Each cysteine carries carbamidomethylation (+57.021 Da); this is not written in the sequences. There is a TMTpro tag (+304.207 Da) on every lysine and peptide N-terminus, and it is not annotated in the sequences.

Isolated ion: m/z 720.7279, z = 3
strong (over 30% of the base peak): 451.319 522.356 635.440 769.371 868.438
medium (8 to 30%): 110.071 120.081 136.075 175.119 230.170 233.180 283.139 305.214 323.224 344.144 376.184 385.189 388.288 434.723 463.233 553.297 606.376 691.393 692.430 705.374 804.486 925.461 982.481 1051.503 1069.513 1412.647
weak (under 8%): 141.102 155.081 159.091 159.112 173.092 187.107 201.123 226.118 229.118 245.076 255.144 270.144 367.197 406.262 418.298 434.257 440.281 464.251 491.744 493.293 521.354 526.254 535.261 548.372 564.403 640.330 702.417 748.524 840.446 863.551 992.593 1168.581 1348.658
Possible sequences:
  TM(ox)SEVGGSVEDLIAK	0.99
PTMs: oxidation on M2; Chemical formula: C80[13C]14H160N18[15N]4O32S; Theoretical neutral mass: 2159.1641 Da; Precursor mass error: -1.0 ppm; Matched intensity: 61%; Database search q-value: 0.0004; Protein match: Cathepsin D (CTSD, P07339); Taxon: Homo sapiens; Order not shown by the fragments: none
Interpreted peaks:
159.11 → int(SV-CO)
187.11 → int(SV)
201.12 → int(EV-CO)
229.12 → int(EV)
245.08 → int(ED)
305.21 → tag ion
344.14 → int(VED)
406.26 → b1
451.32 → y1
522.36 → y2
553.30 → b2
635.44 → y3
640.33 → b3
705.37 → b4-CH4SO
748.52 → y4
769.37 → b4
840.45 → a5
863.55 → y5
868.44 → b5
925.46 → b6
982.48 → b7
992.59 → y6
1051.50 → b8-H2O
1069.51 → b8
1168.58 → b9
1348.66 → b11-CH4SO
1412.65 → b11

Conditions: Taxon: Homo sapiens. Enzyme used for proteolysis: trypsin. Instrument: Orbitrap Exploris 480, HCD.